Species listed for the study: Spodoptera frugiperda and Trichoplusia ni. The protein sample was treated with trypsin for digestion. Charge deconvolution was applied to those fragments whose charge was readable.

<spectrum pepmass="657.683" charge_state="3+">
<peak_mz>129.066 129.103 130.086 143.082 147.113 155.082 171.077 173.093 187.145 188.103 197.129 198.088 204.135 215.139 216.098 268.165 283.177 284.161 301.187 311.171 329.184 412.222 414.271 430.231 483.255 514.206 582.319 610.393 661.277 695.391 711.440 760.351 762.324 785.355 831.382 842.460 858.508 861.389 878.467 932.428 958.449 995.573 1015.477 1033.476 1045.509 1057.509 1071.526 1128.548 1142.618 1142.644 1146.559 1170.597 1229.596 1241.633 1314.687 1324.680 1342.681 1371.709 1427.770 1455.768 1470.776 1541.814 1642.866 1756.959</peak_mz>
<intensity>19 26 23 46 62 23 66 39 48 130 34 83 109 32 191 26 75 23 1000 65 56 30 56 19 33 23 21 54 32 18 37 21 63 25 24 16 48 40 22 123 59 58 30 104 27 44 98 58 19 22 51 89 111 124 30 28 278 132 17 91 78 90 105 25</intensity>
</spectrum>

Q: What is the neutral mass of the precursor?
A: A neutral mass of 1970.027 Da follows from (m/z − 1.00728) × 3.

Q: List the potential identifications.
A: NTLTAVGGDFHFTPVIPGK (prob. 0.99)

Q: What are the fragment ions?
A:
301.187: y3
216.098: b2
1371.709: y13
188.103: a2
204.135: y2
1642.866: y16
1541.814: y15
198.088: b2-H2O
1470.776: y14
283.177: y3-H2O
311.171: b3-H2O
147.113: y1
995.573: y9
329.184: b3
414.271: y4
610.393: y6
187.145: internal TL-CO
858.508: y8
173.093: internal TA
711.440: y7
197.129: internal PV
483.255: b5-H2O
215.139: internal TL
1314.687: y12
412.222: b4-H2O
268.165: internal IPG
129.103: y1-H2O
284.161: y3-NH3
155.082: internal PG
130.086: y1-NH3
1142.644: y10
430.231: b4

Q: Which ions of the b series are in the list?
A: b2, b3 and b4.

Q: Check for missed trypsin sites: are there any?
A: None were missed.

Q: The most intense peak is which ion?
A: What appears at m/z 301.187 is y3, namely the last 3 residues (PGK), charge 1+.